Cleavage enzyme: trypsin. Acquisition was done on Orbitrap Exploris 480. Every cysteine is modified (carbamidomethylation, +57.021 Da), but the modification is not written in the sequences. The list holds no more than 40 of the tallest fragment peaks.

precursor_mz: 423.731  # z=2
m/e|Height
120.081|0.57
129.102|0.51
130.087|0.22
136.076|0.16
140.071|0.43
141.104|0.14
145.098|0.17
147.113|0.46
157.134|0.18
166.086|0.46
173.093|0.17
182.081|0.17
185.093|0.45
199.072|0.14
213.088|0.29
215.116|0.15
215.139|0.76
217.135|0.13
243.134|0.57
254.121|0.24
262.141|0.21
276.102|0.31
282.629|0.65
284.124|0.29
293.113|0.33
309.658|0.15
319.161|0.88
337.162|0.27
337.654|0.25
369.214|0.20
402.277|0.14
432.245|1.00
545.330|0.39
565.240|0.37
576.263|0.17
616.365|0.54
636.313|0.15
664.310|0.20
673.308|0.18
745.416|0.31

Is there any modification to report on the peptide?
Nope.

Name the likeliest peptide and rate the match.
- ETALLGDK, 99%

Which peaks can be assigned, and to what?
432.245 y4; 319.161 y3; 616.365 y6; 129.102 y1-18; 147.113 y1; 545.330 y5; 284.124 b3-18; 213.088 b2-18; 130.087 y1-17; 262.141 y2

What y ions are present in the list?
y1, y2, y3, y4, y5 and y6.

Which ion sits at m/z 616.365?
What appears at m/z 616.365 is y6, namely the last 6 residues (ALLGDK), charge 1+.